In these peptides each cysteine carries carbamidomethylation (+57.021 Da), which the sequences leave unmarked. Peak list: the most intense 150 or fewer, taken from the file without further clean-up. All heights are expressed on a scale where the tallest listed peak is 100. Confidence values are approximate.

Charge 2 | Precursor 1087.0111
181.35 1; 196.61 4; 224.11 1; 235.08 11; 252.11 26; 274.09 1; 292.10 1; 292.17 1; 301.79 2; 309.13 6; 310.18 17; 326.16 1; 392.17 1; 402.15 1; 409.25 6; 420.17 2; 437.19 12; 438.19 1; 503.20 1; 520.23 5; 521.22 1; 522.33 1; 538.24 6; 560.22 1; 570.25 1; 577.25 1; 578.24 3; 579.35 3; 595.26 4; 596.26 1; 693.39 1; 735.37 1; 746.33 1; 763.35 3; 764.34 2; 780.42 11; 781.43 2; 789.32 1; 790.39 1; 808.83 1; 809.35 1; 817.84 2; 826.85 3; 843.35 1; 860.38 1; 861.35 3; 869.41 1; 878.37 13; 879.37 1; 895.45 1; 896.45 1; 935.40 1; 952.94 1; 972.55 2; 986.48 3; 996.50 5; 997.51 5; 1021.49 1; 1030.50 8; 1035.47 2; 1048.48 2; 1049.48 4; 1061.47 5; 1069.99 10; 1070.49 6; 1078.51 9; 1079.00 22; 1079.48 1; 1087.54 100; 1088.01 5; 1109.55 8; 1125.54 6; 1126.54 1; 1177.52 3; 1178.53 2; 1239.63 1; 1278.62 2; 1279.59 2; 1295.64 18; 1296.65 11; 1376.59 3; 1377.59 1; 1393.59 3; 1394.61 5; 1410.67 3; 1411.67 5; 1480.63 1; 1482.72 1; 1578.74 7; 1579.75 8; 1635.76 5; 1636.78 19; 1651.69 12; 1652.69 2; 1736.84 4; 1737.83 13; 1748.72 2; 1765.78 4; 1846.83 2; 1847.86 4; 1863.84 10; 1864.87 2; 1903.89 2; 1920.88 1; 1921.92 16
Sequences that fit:
1. NHGQTGPADGLETDSNGLVYK - 0.99
Calculated mass: 2172.0083 Da
Mass error: -0.3 ppm
Explained intensity: 51%
Stretches of unproven order: N1-H2, P7-A8, Y20-K21
Peak identities: 224.11 = a2 | 235.08 = b2-NH3 | 252.11 = b2 | 292.10 = b3-NH3 | 309.13 = b3 | 310.18 = y2 | 409.25 = y3 | 420.17 = b4-NH3 | 437.19 = b4 | 438.19 = b4 isotope | 520.23 = b5-H2O | 522.33 = y4 | 538.24 = b5 | 577.25 = b6-H2O | 579.35 = y5 | 595.26 = b6 | 693.39 = y6 | 746.33 = b8-NH3 | 763.35 = b8 | 780.42 = y7 | 781.43 = y7 isotope | 789.32 = b16-NH3^2 | 817.84 = b17-NH3^2 | 861.35 = b9-NH3 | 878.37 = b9 | 879.37 = b9 isotope | 895.45 = y8 | 896.45 = y8 isotope | 935.40 = b10 | 952.94 = y19-NH3^2 | 996.50 = y9 | 1048.48 = b11 | 1125.54 = y10 | 1126.54 = y10 isotope | 1177.52 = b12 | 1178.53 = b12 isotope | 1278.62 = y12-NH3 | 1295.64 = y12 | 1296.65 = y12 isotope | 1376.59 = b14-NH3 | 1377.59 = b14-NH3 isotope | 1393.59 = b14 | 1394.61 = b14 isotope | 1410.67 = y13 | 1480.63 = b15 | 1578.74 = y15 | 1579.75 = y15 isotope | 1651.69 = b17 | 1652.69 = b17 isotope | 1736.84 = y17 | 1846.83 = b19-NH3 | 1847.86 = y18-NH3 | 1863.84 = b19 | 1864.87 = y18 | 1903.89 = y19-H2O | 1921.92 = y19

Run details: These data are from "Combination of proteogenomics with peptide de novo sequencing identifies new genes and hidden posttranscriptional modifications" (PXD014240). Sample organism: Sordaria macrospora. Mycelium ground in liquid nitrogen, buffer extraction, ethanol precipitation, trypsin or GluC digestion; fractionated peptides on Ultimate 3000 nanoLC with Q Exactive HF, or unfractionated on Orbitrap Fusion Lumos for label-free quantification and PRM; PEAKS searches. Recorded for this sample: strain: R19027 (wild type); genotype: wild type; genome: PRJNA391581; material: mycelium; time: 7 days; medium: BMM liquid medium; method: trypsin digestion, pH 8. Digest: trypsin.